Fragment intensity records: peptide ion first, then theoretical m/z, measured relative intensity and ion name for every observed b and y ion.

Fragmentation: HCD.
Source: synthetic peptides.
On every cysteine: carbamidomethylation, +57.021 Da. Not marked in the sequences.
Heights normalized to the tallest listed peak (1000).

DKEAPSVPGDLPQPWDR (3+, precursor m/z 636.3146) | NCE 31
175.119 : 170 = y1+; 244.129 : 30 = b2+; 287.143 : 90 = y4++
290.146 : 30 = y2+; 373.172 : 30 = b3+; 399.698 : 190 = y6++
444.209 : 120 = b4+; 456.240 : 20 = y7++; 476.225 : 40 = y3+
541.262 : 30 = b5+; 542.265 : 10 = y9++; 555.277 : 20 = b11++
573.278 : 750 = y4+; 590.791 : 220 = y10++; 628.294 : 90 = b6+
640.325 : 70 = y11++; 701.337 : 90 = y5+; 727.362 : 330 = b7+
798.389 : 1000 = y6+; 911.473 : 100 = y7+; 996.463 : 140 = b10+
1026.500 : 40 = y8+; 1083.522 : 90 = y9+; 1109.547 : 70 = b11+
1180.575 : 120 = y10+

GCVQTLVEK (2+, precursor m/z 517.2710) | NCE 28
147.113 : 100 = y1+; 218.059 : 880 = b2+; 276.155 : 160 = y2+
317.128 : 160 = b3+; 375.224 : 170 = y3+; 408.745 : 80 = y7++
445.186 : 20 = b4+; 488.308 : 110 = y4+; 488.760 : 90 = y8++
546.234 : 20 = b5+; 589.356 : 370 = y5+; 659.318 : 20 = b6+
717.414 : 750 = y6+; 758.387 : 10 = b7+; 816.483 : 1000 = y7+

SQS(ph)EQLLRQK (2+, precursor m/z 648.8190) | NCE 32
147.113 : 130 = y1+; 216.098 : 530 = b2+; 275.171 : 110 = y2+
383.096 : 80 = b3+; 393.253 : 40 = y6++; 431.272 : 620 = y3+
457.775 : 140 = y7++; 541.274 : 90 = y8++; 544.357 : 590 = y4+
640.197 : 30 = b5+; 657.441 : 650 = y5+; 753.281 : 30 = b6+
785.499 : 610 = y6+; 914.542 : 1000 = y7+; 1022.467 : 50 = b8+
1081.540 : 150 = y8+; 1150.525 : 30 = b9+

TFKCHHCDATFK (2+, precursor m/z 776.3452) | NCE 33
147.113 : 490 = y1+; 249.123 : 170 = b2+; 294.181 : 710 = y2+
377.218 : 80 = b3+; 395.229 : 310 = y3+; 466.266 : 640 = y4+
537.249 : 420 = b4+; 543.716 : 120 = b8++; 579.234 : 310 = b9++
581.293 : 140 = y5+; 588.240 : 290 = y9++; 629.758 : 410 = b10++
652.287 : 1000 = y10++; 674.308 : 270 = b5+; 703.292 : 380 = b11++
725.821 : 250 = y11++; 741.324 : 430 = y6+; 811.367 : 290 = b6+
878.383 : 780 = y7+; 1015.441 : 550 = y8+; 1086.424 : 370 = b8+
1157.462 : 400 = b9+; 1175.472 : 680 = y9+; 1258.509 : 180 = b10+
1303.567 : 200 = y10+; 1405.578 : 80 = b11+

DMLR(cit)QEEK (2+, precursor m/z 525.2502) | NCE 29
147.113 : 240 = y1+; 247.075 : 1000 = b2+; 276.155 : 250 = y2+
360.159 : 170 = b3+; 402.217 : 250 = y6++; 405.198 : 120 = y3+
467.737 : 120 = y7++; 517.244 : 130 = b4+; 533.257 : 770 = y4+
690.342 : 470 = y5+; 774.345 : 100 = b6+; 803.426 : 720 = y6+
903.388 : 70 = b7+; 934.466 : 70 = y7+

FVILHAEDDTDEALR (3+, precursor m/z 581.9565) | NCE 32
175.119 : 110 = y1+; 247.144 : 290 = b2+; 288.203 : 50 = y2+
352.682 : 10 = y6++; 359.240 : 180 = y3+; 360.228 : 40 = b3+
488.283 : 290 = y4+; 603.310 : 280 = y5+; 610.371 : 20 = b5+
636.279 : 1000 = y11++; 681.408 : 20 = b6+; 692.821 : 220 = y12++
693.315 : 120 = b12++; 704.357 : 170 = y6+; 749.363 : 480 = y13++
798.897 : 180 = y14++; 810.451 : 20 = b7+; 819.384 : 110 = y7+
925.478 : 10 = b8+; 934.411 : 150 = y8+; 1040.505 : 50 = b9+
1063.454 : 250 = y9+; 1134.491 : 460 = y10+; 1256.579 : 10 = b11+
1271.550 : 90 = y11+; 1384.634 : 10 = y12+

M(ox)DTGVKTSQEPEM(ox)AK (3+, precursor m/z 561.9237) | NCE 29
147.113 : 60 = y1+; 218.150 : 60 = y2+; 263.070 : 510 = b2+
296.144 : 330 = y5++; 364.117 : 90 = b3+; 365.185 : 80 = y3+
418.695 : 20 = b8++; 421.139 : 30 = b4+; 424.695 : 20 = y7++
482.724 : 30 = b9++; 494.228 : 70 = y4+; 520.207 : 70 = b5+
547.245 : 40 = b10++; 582.782 : 220 = y10++; 591.281 : 1000 = y5+
632.316 : 70 = y11++; 660.827 : 430 = y12++; 711.351 : 510 = y13++
720.323 : 190 = y6+; 749.350 : 20 = b7+; 768.864 : 230 = y14++
836.382 : 20 = b8+; 848.382 : 50 = y7+; 935.414 : 100 = y8+
964.440 : 30 = b9+; 1036.462 : 110 = y9+; 1093.483 : 20 = b10+
1164.557 : 20 = y10+

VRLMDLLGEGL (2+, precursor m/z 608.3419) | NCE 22
132.102 : 130 = y1+; 189.123 : 700 = y2+; 256.177 : 40 = b2+
318.166 : 90 = y3+; 369.261 : 20 = b3+; 375.187 : 380 = y4+
421.252 : 50 = b7++; 449.763 : 80 = b8++; 488.271 : 130 = y5+
500.301 : 130 = b4+; 514.284 : 260 = b9++; 542.795 : 280 = b10++
601.356 : 40 = y6+; 615.328 : 80 = b5+; 716.383 : 30 = y7+
728.412 : 260 = b6+; 841.496 : 1000 = b7+; 898.518 : 330 = b8+
960.507 : 30 = y9+; 1027.560 : 840 = b9+; 1084.582 : 280 = b10+

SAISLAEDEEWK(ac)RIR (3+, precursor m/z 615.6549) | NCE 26
159.076 : 60 = b2+; 272.160 : 50 = b3+; 359.193 : 30 = b4+
529.791 : 40 = y7++; 587.304 : 20 = y8++; 651.826 : 80 = y9++
687.344 : 330 = y10++; 743.886 : 270 = y11++; 787.402 : 1000 = y12++
843.944 : 400 = y13++; 879.463 : 20 = y14++

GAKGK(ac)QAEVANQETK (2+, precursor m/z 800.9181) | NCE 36
147.113 : 440 = y1+; 248.160 : 1000 = y2+; 257.161 : 130 = b3+
314.182 : 650 = b4+; 377.203 : 200 = y3+; 484.288 : 680 = b5+
505.262 : 400 = y4+; 612.346 : 340 = b6+; 619.305 : 630 = y5+
683.383 : 190 = b7+; 690.342 : 830 = y6+; 736.889 : 610 = y13++
789.410 : 570 = y7+; 812.426 : 330 = b8+; 911.495 : 460 = b9+
918.453 : 490 = y8+; 982.532 : 120 = b10+; 989.490 : 750 = y9+
1117.548 : 420 = y10+; 1344.675 : 570 = y12+